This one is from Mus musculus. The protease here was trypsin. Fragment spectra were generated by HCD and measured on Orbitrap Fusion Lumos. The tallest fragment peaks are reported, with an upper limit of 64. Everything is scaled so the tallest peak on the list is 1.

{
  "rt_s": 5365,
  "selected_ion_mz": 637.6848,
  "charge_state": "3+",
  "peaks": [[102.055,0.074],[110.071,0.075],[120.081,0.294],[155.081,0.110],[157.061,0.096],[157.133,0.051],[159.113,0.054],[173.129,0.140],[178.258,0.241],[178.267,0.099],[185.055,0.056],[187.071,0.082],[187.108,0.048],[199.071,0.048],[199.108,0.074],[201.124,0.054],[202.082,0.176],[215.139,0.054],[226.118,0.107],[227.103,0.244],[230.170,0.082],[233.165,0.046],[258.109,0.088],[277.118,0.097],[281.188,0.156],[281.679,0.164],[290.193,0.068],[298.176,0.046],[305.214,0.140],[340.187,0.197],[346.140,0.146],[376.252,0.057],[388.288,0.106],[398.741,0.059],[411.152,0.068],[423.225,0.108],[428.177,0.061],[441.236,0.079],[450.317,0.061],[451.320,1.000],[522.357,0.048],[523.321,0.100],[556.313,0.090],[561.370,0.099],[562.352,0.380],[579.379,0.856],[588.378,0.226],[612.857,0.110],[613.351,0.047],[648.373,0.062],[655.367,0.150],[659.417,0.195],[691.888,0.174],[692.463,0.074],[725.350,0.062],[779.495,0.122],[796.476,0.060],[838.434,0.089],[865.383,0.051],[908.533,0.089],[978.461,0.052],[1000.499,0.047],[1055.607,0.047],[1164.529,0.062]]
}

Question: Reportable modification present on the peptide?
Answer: Yes. Reportable: a TMTpro tag on K14.

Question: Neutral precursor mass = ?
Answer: Multiplying (m/z − 1.00728) by 3 gives a neutral mass of 1910.033 Da.

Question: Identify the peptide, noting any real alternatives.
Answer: SNPELTTLFESIQK[+304.2071] (99%)

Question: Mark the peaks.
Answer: immonium E = 102.055, immonium F = 120.081, internal SI-CO = 173.129, b2-NH3 = 185.055, internal PE-CO = 199.108, internal SI = 201.124, b2 = 202.082, internal LT = 215.139, internal PE = 227.103, internal FE = 277.118, y2-NH3++ = 281.679, y2++ = 290.193, whole tag = 305.214, internal PEL = 340.187, b4-NH3 = 411.152, b4 = 428.177, internal PELT = 441.236, y1 = 451.320, y2-H2O = 561.370, y2-NH3 = 562.352, y2 = 579.379, internal PELTTL = 655.367, y3 = 692.463, b7-H2O = 725.350, y4 = 779.495, b8-H2O = 838.434, y5 = 908.533, y6 = 1055.607

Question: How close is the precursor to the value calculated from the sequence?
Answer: The calculated m/z equals 637.6847; accordingly, the error equals +0.2 ppm.

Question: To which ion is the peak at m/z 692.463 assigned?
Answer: The signal at m/z 692.463 corresponds to y3, namely the last 3 residues (IQK), charge 1+.

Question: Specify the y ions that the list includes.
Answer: y1, y2, y3, y4, y5 and y6.

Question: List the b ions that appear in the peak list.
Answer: b2 and b4.